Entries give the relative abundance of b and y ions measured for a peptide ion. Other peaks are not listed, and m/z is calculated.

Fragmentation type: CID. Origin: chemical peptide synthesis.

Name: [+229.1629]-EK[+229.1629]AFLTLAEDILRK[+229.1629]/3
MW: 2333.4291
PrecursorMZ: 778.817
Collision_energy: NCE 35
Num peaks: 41
358.7390 4 b2²⁺
359.2128 11 b1
376.2757 93 y1
379.7761 72 y4²⁺
394.2575 9 b3²⁺
437.2896 28 y5²⁺
467.7917 17 b4²⁺
524.3338 28 b5²⁺
532.3768 9 y2
537.3295 9 y7²⁺
574.8576 35 b6²⁺
593.8715 7 y8²⁺
631.3997 50 b7²⁺
644.3953 26 y9²⁺
645.4609 20 y3
666.9182 43 b8²⁺
700.9374 11 y10²⁺
716.4707 37 b2
731.4395 33 b9²⁺
758.5450 100 y4
787.5078 9 b3
788.9530 41 b10²⁺
809.9901 17 y12²⁺
845.4950 33 b11²⁺
873.5719 20 y5
902.0370 13 b12²⁺
934.5762 11 b4
980.0876 30 b13²⁺
988.6191 57 y13²⁺
1002.6145 26 y6
1047.6603 28 b5
1073.6516 20 y7
1148.7080 4 b6
1186.7357 4 y8
1261.7920 9 b7
1287.7833 7 y9
1332.8291 2 b8
1400.8674 20 y10
1461.8717 13 b9
1576.8987 22 b10
1618.9729 2 y12

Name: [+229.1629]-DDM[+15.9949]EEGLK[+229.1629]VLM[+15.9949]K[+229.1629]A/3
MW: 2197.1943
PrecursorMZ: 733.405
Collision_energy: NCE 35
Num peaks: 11
345.1971 25 b1
460.2241 100 b2
667.4357 100 y8²⁺
696.8577 75 b8²⁺
707.4323 75 y4
746.3919 50 b9²⁺
802.9339 25 b10²⁺
806.5007 100 y5
865.3447 25 b5
869.9960 25 y11²⁺
927.5095 25 y12²⁺

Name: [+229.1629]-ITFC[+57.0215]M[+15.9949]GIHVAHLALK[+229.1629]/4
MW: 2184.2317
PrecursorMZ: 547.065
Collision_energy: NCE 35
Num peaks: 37
245.1835 1 y2²⁺
337.2441 3 y4²⁺
343.2543 2 b1
373.2396 4 y8³⁺
376.2757 33 y1
405.7736 3 y5²⁺
429.9415 3 y10³⁺
441.2921 3 y6²⁺
444.3019 4 b2
478.9533 9 y11³⁺
489.3598 60 y2
490.8264 20 y7²⁺
504.9266 65 b11³⁺
532.2968 11 y12³⁺
559.3558 20 y8²⁺
560.3969 51 y3
566.3004 59 b13³⁺
581.3196 2 y13³⁺
591.3704 6 b3
603.3041 5 b8²⁺
603.9951 7 b14³⁺
615.0022 2 y14³⁺
615.8978 4 y9²⁺
644.4086 15 y10²⁺
652.8383 7 b9²⁺
673.4810 6 y4
688.3568 31 b10²⁺
717.9263 7 y11²⁺
751.4010 4 b4
756.8863 100 b11²⁺
810.5399 2 y5
813.4283 3 b12²⁺
848.9469 3 b13²⁺
881.5770 2 y6
898.4364 1 b5
955.4579 4 b6
1068.5420 1 b7

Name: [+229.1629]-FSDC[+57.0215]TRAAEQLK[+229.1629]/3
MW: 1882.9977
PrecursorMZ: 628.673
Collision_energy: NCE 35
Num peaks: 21
376.2757 19 y1
377.2386 8 b1
464.2707 2 b2
489.3598 13 y2
498.7422 14 b6²⁺
522.8218 3 y7²⁺
534.2607 4 b7²⁺
569.7793 5 b8²⁺
573.3456 3 y8²⁺
579.2976 56 b3
617.4184 20 y3
634.3005 7 b9²⁺
653.3610 100 y9²⁺
698.3298 6 b10²⁺
710.8745 3 y10²⁺
739.3282 6 b4
746.4610 10 y4
754.3904 26 y11²⁺
817.4981 8 y5
840.3759 4 b5
888.5352 10 y6

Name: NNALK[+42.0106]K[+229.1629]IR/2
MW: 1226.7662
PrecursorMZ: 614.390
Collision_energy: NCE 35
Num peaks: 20
175.1190 11 y1
229.0931 22 b2
288.2030 8 y2
292.1635 2 b5²⁺
300.1302 41 b3
408.2869 12 y4²⁺
413.2143 12 b4
464.8289 20 y5²⁺
470.7925 14 b6²⁺
500.3474 56 y6²⁺
527.3345 23 b7²⁺
557.3689 48 y7²⁺
583.3198 100 b5
645.4609 36 y3
815.5665 36 y4
928.6505 27 y5
940.5778 31 b6
999.6876 39 y6
1053.6617 76 b7
1113.7306 1 y7

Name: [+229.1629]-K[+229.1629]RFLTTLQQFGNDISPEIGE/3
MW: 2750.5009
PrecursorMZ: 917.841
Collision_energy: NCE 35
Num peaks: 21
318.1660 1 y3
544.2613 15 y5
603.3922 2 b6²⁺
631.2933 7 y6
659.9342 2 b7²⁺
723.9635 7 b8²⁺
744.3774 2 y7
787.9928 11 b9²⁺
859.4044 1 y8
861.5270 14 b10²⁺
890.5977 4 b3
947.0592 7 b12²⁺
1003.6817 2 b4
1030.4688 1 y10
1061.1146 56 b14²⁺
1083.0472 2 y19²⁺
1104.7294 100 b5
1177.5371 1 y11
1217.6783 39 b17²⁺
1274.2205 5 b18²⁺
1302.7311 2 b19²⁺

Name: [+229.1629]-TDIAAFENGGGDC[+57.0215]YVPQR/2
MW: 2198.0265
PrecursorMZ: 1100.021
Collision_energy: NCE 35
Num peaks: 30
331.2179 3 b1
400.2303 24 y3
446.2448 57 b2
499.2987 6 y4
559.3289 23 b3
630.3660 34 b4
662.3621 3 y5
701.4031 32 b5
820.8597 7 y15²⁺
822.3927 100 y6
848.4716 20 b6
937.4196 5 y7
977.5141 24 b7
994.4411 7 y8
1051.4625 14 y9
1108.4840 6 y10
1148.5785 5 b9
1205.6000 10 b10
1222.5270 34 y11
1262.6215 3 b11
1351.5696 21 y12
1377.6484 56 b12
1498.6379 26 y13
1537.6791 4 b13
1569.6750 22 y14
1640.7122 22 y15
1700.7423 9 b14
1753.7963 31 y16
1799.8108 28 b15
1868.8232 7 y17

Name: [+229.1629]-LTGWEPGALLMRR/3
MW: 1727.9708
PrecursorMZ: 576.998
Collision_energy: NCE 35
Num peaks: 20
175.1190 3 y1
288.1759 1 y4²⁺
343.2543 3 b1
344.7180 2 y5²⁺
380.2365 1 y6²⁺
408.7473 1 y7²⁺
444.3019 2 b2
457.2737 100 y8²⁺
462.2606 3 y3
501.3234 5 b3
521.7949 2 y9²⁺
643.3453 4 y11²⁺
687.4027 13 b4
688.4286 6 y5
693.8691 10 y12²⁺
777.9368 18 b12²⁺
816.4872 41 y7
913.4981 2 b6
1041.5566 2 b8
1042.5826 1 y9

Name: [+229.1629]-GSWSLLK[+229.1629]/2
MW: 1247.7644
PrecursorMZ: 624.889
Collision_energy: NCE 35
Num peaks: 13
287.1917 16 b1
345.2416 11 y4²⁺
374.2237 21 b2
376.2757 100 y1
489.3598 49 y2
560.3030 37 b3
602.4438 71 y3
647.3350 31 b4
689.4759 34 y4
760.4191 37 b5
873.5032 55 b6
875.5552 30 y5
962.5872 14 y6

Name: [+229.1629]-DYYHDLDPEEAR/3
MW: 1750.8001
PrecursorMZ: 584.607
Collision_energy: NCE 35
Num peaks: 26
246.1561 11 y2
252.6243 2 y4²⁺
301.1506 3 y5²⁺
345.1971 7 b1
375.1987 4 y3
404.6950 15 b4²⁺
462.2085 100 b5²⁺
504.2412 8 y4
508.2605 4 b2
518.7505 23 b6²⁺
541.2491 8 y9²⁺
576.2640 93 b7²⁺
601.2940 93 y5
624.7903 2 b8²⁺
671.3238 32 b3
689.3116 6 b9²⁺
704.3124 8 y11²⁺
716.3210 22 y6
753.8329 29 b10²⁺
789.3515 5 b11²⁺
808.3827 4 b4
829.4050 15 y7
923.4097 2 b5
944.4319 17 y8
1036.4938 1 b6
1151.5206 6 b7

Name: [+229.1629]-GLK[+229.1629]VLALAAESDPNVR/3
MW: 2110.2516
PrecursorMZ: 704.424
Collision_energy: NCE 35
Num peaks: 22
379.2704 2 b3²⁺
428.8047 4 b4²⁺
485.2831 61 y4
520.8652 18 b6²⁺
577.4073 17 b7²⁺
600.3100 1 y5
612.9258 19 b8²⁺
648.4444 11 b9²⁺
687.3420 3 y6
712.9657 8 b10²⁺
756.4817 4 b11²⁺
813.9952 100 b12²⁺
816.3846 4 y7
856.6021 1 b4
887.4218 6 y8
919.5430 1 b14²⁺
958.4589 5 y9
969.0772 1 b15²⁺
969.6861 2 b5
1040.7233 1 b6
1071.5430 2 y10
1142.5801 2 y11

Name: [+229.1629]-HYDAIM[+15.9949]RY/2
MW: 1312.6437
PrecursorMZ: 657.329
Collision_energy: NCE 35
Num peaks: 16
338.1823 2 y2
358.6819 2 b4²⁺
367.2291 10 b1
415.2239 2 b5²⁺
485.2177 2 y3
488.7416 4 b6²⁺
530.2924 6 b2
566.7922 26 b7²⁺
598.3018 2 y4
645.3194 100 b3
669.3389 58 y5
716.3565 6 b4
784.3658 4 y6
829.4406 11 b5
947.4291 12 y7
976.4760 3 b6

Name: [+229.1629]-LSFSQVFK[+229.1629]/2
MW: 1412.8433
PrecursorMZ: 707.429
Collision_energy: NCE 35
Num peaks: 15
343.2543 46 b1
375.7392 2 y4²⁺
376.2757 39 y1
430.2863 35 b2
523.3442 74 y2
577.3547 32 b3
622.4125 39 y3
664.3867 27 b4
750.4711 25 y4
792.4453 48 b5
837.5032 52 y5
891.5137 53 b6
984.5716 34 y6
1038.5822 35 b7
1071.6036 100 y7

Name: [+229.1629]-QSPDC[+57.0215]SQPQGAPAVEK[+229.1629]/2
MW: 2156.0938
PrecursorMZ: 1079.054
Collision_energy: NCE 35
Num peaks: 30
358.2288 10 b1
376.2757 18 y1
445.2608 21 b2
505.3183 20 y2
514.8005 1 y8²⁺
604.3867 5 y3
627.3562 2 y10²⁺
657.3405 52 b4
750.8875 2 y12²⁺
772.4766 100 y5
817.3712 15 b5
843.5137 14 y6
900.5352 36 y7
904.4032 10 b6
1028.5938 4 y8
1032.4618 93 b7
1125.6465 96 y9
1253.7051 4 y10
1257.5731 13 b9
1314.5946 10 b10
1340.7372 11 y11
1385.6317 57 b11
1482.6844 1 b12
1500.7678 43 y12
1553.7216 6 b13
1615.7947 2 y13
1652.7900 10 b14
1712.8475 8 y14
1781.8325 9 b15
1799.8795 8 y15